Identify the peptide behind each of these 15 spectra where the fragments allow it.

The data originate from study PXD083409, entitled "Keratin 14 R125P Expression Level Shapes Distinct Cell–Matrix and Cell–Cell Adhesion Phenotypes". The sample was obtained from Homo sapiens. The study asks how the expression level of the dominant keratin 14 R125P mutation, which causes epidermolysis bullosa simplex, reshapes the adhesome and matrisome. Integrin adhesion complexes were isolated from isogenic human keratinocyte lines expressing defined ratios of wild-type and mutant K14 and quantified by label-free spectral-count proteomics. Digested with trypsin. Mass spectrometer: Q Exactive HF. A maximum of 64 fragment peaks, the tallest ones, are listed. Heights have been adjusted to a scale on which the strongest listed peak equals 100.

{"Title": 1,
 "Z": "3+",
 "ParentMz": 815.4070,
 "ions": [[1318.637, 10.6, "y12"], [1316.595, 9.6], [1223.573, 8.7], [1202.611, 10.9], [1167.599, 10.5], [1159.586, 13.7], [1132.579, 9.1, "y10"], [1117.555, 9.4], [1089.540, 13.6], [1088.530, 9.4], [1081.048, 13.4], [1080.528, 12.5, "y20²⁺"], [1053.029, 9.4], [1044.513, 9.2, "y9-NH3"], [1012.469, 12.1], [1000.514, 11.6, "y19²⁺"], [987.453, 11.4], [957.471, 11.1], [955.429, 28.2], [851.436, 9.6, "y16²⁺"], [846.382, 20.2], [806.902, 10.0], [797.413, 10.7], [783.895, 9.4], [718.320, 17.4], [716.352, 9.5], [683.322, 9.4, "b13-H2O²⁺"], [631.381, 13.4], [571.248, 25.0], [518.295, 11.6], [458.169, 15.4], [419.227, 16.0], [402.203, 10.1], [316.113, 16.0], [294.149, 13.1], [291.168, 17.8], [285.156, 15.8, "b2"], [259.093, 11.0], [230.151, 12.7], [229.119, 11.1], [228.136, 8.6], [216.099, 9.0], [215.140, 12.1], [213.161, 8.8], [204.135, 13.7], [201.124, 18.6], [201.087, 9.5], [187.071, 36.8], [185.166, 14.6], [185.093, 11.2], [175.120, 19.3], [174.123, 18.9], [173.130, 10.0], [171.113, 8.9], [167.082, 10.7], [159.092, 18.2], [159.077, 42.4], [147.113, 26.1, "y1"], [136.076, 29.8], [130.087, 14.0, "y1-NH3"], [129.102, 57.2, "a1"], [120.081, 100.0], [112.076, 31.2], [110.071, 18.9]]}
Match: K[Formyl]QC[Carbamidomethyl]ANLQAAIADAEQRGEMALK
Confidence: 0.40
Next best: something else - 0.60

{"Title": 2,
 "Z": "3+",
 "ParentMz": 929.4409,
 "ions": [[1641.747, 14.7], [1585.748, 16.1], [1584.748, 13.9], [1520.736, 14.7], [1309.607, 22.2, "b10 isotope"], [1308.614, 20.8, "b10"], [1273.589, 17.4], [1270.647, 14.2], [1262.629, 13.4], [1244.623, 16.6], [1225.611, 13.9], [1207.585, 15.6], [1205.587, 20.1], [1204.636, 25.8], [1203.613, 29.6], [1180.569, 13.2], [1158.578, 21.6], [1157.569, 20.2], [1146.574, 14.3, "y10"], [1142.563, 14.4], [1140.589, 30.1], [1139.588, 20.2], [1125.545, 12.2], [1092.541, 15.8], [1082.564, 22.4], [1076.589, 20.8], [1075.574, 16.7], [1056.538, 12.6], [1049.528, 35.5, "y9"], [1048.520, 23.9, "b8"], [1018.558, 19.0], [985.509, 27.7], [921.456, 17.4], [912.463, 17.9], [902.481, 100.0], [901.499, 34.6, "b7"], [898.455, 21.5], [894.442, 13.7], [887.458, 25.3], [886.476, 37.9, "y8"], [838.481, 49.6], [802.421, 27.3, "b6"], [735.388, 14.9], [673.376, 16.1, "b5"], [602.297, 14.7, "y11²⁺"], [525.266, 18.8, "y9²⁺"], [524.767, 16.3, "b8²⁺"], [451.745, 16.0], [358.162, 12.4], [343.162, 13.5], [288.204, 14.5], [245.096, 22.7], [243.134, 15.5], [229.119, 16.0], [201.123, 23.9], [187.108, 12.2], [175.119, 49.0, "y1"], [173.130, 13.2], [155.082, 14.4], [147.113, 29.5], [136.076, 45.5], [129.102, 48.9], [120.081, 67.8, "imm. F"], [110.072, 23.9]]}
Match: RFQLQEVM[Oxidation]MEFQGPM[Dioxidation]PAGMLIER
Confidence: 0.35
Next best: something else - 0.65

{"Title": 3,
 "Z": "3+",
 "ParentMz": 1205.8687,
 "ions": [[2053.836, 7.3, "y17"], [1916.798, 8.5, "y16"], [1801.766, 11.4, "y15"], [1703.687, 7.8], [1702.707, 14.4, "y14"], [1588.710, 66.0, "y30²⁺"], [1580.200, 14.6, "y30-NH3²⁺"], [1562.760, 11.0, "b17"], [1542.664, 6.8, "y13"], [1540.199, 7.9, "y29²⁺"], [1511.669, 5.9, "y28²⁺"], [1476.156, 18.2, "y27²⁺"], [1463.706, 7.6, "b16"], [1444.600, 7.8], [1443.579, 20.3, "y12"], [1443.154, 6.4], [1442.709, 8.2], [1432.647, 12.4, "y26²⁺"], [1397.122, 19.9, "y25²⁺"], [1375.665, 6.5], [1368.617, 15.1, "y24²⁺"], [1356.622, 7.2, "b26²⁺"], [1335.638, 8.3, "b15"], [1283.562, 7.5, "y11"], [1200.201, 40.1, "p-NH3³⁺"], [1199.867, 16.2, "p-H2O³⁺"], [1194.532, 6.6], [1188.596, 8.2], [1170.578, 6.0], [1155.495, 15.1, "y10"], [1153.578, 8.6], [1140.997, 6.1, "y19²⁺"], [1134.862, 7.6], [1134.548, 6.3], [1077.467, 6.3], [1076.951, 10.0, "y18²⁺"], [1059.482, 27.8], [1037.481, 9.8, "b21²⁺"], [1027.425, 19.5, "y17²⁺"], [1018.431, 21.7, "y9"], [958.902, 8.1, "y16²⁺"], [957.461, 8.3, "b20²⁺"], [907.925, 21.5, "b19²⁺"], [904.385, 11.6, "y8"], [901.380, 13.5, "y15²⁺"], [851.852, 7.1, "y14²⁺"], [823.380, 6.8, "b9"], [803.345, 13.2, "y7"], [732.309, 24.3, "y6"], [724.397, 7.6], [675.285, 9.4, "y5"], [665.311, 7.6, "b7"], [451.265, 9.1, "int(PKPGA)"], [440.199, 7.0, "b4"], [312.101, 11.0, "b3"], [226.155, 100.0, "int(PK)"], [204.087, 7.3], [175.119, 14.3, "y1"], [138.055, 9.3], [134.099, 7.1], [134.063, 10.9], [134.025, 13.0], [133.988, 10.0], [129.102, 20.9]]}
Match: C[Pyro-carbamidomethyl]APKPGASAGPSTAVQVHDVC[Carbamidomethyl]VC[Carbamidomethyl]QHNTAGPNC[Carbamidomethyl]ER
Confidence: 0.70
Next best: something else - 0.30

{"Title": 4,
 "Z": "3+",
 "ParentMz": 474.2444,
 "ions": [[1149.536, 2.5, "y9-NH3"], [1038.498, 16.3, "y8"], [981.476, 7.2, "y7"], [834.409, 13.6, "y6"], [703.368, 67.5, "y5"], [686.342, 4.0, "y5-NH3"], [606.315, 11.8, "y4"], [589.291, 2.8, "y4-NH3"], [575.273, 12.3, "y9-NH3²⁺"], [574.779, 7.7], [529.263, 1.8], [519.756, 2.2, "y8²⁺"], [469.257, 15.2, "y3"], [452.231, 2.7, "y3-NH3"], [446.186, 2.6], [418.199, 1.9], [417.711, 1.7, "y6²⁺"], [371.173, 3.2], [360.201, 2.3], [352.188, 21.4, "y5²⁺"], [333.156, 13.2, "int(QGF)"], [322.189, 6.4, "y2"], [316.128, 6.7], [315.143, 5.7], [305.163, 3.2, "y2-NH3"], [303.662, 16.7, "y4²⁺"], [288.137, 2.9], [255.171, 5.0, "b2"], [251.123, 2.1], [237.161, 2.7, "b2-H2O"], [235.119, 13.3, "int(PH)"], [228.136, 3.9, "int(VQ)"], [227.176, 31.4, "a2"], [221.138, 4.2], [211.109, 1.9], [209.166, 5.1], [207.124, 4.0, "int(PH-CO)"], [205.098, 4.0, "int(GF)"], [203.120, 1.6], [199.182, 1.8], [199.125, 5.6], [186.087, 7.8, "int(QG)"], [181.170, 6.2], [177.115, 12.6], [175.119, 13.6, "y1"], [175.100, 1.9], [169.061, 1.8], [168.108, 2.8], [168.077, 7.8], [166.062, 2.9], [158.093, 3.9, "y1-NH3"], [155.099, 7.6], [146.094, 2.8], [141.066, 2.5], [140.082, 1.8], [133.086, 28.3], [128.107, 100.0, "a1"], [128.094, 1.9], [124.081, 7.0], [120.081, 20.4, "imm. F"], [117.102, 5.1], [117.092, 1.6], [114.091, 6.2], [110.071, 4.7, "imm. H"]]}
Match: [Acetyl]-LVQGFMPHFFR
Confidence: 0.80
Next best: something else - 0.20

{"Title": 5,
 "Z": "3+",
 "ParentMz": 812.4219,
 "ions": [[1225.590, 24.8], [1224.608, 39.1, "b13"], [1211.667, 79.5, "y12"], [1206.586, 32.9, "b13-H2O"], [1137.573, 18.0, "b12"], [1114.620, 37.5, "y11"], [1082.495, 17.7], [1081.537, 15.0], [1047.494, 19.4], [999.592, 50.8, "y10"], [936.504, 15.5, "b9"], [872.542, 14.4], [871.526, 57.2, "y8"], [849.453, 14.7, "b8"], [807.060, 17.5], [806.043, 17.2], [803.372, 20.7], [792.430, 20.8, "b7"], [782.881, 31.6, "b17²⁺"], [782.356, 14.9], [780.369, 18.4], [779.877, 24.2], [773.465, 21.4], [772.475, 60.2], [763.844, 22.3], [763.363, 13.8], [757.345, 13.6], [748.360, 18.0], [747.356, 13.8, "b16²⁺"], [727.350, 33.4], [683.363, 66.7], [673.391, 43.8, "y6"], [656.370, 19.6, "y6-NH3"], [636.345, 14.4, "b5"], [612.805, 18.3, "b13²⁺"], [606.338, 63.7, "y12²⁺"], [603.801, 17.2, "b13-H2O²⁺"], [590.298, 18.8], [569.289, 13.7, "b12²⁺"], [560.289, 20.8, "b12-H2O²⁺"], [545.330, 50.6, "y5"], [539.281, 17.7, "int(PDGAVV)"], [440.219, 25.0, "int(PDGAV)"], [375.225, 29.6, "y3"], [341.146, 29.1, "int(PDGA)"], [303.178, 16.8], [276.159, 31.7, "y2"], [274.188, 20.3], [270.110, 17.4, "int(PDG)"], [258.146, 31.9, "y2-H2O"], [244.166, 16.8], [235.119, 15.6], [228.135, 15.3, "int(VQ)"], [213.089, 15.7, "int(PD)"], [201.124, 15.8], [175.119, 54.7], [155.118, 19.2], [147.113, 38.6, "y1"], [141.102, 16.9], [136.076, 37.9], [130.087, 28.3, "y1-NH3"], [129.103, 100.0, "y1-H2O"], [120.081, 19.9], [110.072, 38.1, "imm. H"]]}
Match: KALH[Carbamidomethyl]EGVGSGSGSPDGAVVQGLVEK
Confidence: 0.55
Next best: K[Carbamidomethyl]ALHEGVGSGSGSPDGAVVQGLVEK - 0.10; [Carbamidomethyl]-KALHEGVGSGSGSPDGAVVQGLVEK - 0.05; something else - 0.30
Localization is not certain.

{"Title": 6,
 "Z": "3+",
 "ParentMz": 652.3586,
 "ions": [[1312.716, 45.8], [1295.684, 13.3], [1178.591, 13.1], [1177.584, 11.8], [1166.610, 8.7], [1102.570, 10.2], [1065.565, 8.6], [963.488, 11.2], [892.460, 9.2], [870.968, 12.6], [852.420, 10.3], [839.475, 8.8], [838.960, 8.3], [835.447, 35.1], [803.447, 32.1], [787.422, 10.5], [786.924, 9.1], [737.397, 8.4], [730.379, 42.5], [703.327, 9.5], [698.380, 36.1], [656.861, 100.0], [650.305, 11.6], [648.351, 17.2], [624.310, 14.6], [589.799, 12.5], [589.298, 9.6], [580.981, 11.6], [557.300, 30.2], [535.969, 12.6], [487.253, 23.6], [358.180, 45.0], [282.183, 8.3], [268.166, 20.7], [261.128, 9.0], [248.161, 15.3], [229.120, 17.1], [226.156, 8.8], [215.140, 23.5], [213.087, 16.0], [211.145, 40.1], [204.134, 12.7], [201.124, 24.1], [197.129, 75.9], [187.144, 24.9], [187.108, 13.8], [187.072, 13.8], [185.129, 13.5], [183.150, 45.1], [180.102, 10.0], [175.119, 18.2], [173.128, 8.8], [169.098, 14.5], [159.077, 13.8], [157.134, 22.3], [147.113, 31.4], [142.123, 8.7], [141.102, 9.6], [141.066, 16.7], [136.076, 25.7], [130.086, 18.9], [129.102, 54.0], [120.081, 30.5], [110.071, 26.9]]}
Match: unidentified

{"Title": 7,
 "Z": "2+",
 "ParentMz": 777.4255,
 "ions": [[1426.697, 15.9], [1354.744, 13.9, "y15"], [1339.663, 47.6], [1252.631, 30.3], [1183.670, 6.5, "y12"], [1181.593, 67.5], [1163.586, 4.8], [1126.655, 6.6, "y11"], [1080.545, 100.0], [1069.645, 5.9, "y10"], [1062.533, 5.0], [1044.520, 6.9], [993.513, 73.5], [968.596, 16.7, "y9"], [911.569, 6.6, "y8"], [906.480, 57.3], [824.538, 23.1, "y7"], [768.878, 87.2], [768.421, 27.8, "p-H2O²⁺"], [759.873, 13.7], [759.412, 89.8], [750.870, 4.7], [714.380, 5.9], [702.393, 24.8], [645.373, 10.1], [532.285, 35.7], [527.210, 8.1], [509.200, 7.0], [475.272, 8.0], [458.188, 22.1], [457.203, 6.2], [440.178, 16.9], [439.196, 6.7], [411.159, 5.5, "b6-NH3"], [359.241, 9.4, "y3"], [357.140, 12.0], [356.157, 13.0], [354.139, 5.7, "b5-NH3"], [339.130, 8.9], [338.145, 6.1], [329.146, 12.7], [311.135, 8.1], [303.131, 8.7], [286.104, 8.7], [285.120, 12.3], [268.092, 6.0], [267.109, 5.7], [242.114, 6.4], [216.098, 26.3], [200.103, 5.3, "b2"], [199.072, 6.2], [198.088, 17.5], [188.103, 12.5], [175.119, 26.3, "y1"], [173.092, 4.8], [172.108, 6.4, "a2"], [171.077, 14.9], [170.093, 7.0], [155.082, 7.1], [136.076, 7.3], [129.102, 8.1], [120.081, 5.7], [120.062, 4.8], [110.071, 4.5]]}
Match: QAGGGGGTGSPK[Formyl]LVALR
Confidence: 0.35
Next best: something else - 0.65

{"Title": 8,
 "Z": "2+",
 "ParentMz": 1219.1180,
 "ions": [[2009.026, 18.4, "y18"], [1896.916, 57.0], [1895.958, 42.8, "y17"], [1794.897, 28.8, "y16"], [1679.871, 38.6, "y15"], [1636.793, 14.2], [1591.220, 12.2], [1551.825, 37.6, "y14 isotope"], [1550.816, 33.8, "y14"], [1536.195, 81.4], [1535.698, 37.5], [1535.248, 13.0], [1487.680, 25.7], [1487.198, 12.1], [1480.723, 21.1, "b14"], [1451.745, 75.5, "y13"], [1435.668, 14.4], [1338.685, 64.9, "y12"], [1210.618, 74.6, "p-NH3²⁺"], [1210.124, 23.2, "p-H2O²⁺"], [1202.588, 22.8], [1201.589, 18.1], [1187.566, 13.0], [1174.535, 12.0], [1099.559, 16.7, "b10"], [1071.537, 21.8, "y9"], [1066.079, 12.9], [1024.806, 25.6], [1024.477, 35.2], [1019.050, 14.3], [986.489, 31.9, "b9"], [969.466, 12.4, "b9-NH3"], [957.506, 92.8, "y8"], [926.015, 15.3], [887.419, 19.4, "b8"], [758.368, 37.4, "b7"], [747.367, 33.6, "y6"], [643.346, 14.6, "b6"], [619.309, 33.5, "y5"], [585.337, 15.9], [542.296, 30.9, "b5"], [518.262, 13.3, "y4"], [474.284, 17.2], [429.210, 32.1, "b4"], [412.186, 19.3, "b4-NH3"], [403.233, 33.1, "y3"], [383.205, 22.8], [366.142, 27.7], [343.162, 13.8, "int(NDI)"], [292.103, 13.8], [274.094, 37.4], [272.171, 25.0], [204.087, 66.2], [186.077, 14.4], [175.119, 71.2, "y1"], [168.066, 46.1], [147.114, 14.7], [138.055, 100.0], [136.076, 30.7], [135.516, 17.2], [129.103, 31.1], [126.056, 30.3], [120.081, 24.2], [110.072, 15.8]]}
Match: KANDITDEVLD[Dehydrated]GLNPIQTDVER
Confidence: 0.85
Next best: something else - 0.15
Calculated mass: 2436.2132 Da | Intensity explained: 50% | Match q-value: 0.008 | Organism: Homo sapiens

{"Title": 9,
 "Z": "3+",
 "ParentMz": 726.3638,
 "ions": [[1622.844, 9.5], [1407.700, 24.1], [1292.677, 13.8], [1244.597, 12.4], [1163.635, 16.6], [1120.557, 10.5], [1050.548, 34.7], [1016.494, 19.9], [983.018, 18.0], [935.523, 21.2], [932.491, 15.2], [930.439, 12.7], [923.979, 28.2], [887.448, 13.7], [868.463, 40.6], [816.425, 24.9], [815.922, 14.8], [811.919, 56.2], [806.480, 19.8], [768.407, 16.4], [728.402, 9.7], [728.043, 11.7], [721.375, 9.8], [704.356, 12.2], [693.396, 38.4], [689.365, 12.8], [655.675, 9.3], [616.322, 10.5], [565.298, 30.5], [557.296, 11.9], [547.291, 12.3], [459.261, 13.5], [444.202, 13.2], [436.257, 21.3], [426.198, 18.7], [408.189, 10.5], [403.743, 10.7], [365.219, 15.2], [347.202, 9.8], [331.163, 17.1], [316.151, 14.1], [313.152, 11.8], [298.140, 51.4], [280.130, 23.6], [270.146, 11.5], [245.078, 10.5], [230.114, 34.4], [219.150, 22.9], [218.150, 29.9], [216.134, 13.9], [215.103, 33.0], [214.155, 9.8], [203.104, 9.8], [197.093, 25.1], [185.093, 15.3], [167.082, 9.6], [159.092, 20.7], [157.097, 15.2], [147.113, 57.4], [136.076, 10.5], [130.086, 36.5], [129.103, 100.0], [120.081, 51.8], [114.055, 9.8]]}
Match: unidentified

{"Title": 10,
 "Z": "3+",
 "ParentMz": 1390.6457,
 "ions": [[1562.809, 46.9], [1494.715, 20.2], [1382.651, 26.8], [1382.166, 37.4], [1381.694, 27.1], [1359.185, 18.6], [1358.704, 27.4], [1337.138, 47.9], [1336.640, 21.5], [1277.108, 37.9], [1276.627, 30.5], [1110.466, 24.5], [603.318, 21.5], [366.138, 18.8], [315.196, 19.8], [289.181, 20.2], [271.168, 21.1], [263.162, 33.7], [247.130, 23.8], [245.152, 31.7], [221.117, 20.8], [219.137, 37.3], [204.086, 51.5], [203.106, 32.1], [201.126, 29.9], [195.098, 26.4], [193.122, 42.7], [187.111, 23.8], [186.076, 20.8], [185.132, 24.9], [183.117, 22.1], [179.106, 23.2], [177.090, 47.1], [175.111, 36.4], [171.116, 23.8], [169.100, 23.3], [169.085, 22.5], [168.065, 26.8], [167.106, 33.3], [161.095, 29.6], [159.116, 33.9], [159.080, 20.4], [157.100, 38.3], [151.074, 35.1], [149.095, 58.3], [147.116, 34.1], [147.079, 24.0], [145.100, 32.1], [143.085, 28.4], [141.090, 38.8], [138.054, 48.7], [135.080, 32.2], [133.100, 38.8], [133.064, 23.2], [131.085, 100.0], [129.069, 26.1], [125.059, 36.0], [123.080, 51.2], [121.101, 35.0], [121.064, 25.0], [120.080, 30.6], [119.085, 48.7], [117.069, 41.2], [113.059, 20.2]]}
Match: none found

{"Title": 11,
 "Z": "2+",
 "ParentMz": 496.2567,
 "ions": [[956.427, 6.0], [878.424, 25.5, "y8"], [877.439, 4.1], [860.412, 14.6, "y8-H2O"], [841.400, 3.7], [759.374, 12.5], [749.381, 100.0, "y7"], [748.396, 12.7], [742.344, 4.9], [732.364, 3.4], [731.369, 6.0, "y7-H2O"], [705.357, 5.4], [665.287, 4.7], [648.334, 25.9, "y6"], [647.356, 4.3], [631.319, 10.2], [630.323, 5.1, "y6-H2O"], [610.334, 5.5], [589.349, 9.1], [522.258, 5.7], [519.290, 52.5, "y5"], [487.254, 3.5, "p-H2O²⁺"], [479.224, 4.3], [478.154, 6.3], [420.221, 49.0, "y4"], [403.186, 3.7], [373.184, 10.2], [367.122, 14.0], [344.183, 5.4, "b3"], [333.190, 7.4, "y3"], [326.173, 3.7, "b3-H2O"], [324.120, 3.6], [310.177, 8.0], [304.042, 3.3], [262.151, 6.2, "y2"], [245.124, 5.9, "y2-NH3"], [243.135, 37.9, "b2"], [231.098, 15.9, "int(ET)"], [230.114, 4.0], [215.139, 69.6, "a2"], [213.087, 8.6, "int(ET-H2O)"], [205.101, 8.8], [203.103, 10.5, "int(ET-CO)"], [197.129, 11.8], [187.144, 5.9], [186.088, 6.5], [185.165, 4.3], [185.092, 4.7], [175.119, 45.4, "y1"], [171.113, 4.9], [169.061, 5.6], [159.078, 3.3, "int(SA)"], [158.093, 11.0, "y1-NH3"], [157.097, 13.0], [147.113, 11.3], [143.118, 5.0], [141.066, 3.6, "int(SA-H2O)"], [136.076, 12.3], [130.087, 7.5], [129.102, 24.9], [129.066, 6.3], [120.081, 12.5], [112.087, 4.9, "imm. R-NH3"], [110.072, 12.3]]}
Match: LETQ[Deamidated]VSASR
Confidence: 0.99
Calculated mass: 990.4982 Da | Intensity explained: 63% | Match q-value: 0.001 | Organism: Homo sapiens

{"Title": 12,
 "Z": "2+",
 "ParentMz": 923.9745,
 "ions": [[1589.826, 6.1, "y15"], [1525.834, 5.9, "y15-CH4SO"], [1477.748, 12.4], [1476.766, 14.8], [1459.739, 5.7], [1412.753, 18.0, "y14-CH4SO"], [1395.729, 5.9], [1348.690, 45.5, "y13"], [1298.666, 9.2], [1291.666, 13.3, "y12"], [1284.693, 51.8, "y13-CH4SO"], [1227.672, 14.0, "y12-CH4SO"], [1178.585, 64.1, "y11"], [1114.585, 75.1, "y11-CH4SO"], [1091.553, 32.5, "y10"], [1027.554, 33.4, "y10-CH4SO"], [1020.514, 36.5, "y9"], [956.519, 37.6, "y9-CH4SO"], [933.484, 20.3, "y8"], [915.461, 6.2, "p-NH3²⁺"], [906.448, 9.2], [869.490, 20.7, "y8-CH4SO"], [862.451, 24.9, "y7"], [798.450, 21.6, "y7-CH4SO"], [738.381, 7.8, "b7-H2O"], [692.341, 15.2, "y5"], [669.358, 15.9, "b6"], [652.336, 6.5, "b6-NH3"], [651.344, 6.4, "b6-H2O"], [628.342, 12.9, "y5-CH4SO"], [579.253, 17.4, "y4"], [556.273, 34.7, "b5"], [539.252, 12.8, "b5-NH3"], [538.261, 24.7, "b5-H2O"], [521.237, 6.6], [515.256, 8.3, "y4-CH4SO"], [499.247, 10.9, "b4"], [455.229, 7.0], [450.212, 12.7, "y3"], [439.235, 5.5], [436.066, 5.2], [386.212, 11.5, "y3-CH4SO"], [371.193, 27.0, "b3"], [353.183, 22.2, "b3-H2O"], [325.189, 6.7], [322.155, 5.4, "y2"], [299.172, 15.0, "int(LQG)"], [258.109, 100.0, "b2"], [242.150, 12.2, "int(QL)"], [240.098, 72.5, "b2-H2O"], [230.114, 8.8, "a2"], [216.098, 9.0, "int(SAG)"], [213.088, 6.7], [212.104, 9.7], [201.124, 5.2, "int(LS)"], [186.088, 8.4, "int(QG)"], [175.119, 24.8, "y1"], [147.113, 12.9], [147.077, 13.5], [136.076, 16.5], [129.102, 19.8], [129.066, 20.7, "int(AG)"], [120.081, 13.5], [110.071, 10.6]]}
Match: [Acetyl]-SQLQGLSASAGLLEQM[Oxidation]R
Confidence: 0.70
Next best: something else - 0.30

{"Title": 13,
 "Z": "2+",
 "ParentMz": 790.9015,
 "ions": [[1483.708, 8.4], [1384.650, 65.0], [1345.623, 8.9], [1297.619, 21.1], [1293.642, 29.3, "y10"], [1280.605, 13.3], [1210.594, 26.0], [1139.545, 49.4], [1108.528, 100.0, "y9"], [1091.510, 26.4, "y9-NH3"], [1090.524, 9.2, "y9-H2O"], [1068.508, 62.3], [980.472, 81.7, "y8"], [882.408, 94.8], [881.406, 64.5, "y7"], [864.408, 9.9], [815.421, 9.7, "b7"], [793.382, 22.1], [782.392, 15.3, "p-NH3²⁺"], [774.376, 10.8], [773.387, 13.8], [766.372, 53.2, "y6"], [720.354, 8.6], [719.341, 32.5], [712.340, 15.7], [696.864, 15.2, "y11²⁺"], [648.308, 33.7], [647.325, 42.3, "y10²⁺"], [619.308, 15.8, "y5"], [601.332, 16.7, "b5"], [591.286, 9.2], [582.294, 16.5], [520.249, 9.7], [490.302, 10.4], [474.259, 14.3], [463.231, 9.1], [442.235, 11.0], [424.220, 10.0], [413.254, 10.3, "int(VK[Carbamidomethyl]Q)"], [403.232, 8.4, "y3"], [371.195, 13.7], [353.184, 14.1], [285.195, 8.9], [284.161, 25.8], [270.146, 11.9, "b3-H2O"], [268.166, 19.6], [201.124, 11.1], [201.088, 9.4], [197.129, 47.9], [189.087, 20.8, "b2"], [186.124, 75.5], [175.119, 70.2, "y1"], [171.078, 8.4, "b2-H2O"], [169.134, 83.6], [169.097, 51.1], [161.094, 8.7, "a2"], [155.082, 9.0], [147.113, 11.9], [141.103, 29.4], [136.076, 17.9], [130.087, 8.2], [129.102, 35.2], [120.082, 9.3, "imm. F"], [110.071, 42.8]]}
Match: STVK[Carbamidomethyl]QVDFSEVER
Confidence: 0.90
Calculated mass: 1579.7842 Da | Intensity explained: 36% | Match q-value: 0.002 | Organism: Homo sapiens

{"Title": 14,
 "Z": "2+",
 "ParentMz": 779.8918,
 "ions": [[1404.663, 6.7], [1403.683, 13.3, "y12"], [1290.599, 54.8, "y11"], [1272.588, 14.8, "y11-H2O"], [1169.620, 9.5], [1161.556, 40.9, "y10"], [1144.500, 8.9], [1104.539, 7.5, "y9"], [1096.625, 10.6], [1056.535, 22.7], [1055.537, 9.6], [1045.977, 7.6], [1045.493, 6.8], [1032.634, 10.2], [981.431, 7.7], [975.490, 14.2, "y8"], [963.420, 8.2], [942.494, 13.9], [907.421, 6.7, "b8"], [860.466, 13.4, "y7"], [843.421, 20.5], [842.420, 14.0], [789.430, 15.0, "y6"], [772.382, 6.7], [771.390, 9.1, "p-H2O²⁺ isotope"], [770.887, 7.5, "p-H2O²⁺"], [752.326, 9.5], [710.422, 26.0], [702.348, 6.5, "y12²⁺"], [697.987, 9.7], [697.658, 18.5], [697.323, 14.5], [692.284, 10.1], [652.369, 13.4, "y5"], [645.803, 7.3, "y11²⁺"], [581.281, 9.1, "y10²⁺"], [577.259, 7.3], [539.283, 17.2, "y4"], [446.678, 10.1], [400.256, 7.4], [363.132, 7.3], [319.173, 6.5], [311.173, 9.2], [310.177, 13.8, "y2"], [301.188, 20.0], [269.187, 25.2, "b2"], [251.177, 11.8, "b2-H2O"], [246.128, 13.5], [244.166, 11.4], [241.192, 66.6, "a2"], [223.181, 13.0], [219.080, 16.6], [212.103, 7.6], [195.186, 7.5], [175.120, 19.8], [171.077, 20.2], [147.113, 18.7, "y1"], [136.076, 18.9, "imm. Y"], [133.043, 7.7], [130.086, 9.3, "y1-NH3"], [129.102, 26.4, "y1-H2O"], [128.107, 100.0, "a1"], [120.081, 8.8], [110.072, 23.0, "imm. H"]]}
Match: [Acetyl]-LLEGEDAHLTQYK
Confidence: 0.70
Next best: something else - 0.30

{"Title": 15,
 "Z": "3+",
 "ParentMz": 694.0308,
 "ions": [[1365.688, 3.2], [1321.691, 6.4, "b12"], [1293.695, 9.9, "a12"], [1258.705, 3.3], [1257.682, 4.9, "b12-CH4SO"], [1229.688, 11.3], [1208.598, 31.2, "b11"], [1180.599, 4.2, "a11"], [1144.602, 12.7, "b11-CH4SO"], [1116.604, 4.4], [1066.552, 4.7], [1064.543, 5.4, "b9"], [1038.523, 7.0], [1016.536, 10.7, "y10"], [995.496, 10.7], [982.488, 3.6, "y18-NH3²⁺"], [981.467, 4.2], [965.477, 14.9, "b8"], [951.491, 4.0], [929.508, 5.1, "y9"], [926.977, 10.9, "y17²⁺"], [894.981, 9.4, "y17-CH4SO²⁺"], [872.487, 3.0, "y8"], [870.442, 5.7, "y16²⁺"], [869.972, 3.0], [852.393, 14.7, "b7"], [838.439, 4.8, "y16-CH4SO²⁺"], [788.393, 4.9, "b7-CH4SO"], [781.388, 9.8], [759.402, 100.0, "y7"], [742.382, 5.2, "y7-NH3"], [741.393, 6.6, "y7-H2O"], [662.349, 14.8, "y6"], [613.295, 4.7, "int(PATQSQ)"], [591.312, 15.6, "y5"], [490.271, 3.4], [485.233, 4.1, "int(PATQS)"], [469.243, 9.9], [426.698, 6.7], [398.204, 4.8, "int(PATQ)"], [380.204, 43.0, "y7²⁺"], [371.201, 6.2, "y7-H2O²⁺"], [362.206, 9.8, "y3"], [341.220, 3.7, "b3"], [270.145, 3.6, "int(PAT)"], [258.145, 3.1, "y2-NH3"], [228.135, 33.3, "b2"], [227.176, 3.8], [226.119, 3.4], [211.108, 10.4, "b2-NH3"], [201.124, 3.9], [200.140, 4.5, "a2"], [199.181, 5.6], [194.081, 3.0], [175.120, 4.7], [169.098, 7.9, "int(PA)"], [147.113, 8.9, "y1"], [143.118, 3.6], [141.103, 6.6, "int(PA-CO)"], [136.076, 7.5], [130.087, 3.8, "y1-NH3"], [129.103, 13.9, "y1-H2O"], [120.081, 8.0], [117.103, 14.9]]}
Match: VQLNLM[Oxidation]DLVSGIPATQSQK + a sodium ion in place of a proton (+21.982 Da) (site open)
Confidence: 0.90
Organism: Homo sapiens